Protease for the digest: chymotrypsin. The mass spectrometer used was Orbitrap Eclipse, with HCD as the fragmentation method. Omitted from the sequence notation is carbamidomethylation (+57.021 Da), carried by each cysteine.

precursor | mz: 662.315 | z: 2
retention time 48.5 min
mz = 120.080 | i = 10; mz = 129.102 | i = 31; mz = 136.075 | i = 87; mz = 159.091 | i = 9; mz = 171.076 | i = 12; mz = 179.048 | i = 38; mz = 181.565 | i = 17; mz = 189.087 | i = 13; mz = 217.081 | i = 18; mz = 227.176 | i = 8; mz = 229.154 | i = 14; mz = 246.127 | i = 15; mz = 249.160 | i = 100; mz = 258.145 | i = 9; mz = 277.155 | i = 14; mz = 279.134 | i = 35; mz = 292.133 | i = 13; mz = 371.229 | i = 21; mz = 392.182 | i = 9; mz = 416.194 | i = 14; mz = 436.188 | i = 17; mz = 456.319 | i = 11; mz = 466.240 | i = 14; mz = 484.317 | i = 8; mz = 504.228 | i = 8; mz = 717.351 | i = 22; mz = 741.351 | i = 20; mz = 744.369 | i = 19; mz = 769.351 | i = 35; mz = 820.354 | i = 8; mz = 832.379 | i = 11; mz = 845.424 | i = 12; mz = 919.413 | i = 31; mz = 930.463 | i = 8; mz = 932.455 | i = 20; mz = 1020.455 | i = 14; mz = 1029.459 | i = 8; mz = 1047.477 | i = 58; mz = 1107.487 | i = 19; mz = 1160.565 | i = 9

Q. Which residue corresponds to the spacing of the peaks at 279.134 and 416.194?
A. They sit 137.060 apart, and that matches histidine (H) (residue mass 137.059).

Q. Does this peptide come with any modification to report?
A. No reportable modification.

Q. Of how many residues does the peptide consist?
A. It contains 12 residues.

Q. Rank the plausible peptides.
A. YIDSTGGTLHPY
Conf.: confident

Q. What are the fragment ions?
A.
y2+	279.134
y3+	416.194
y7+	744.369
y8+	845.424
y9+	932.455
y10+	1047.477
y11+	1160.565
b2+	277.155
b3+	392.182
y10-H2O+	1029.459
a2+	249.160
int ST-H2O	171.076
int ST	189.087
Y immonium	136.075

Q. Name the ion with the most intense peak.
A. Ion: a2+. m/z: 249.160. Corresponds to the first 2 residues (YI), charge 1+, minus CO.

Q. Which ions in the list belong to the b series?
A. b2 and b3.

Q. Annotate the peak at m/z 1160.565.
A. m/z 1160.565: y11+, the last 11 residues (IDSTGGTLHPY), charge 1+.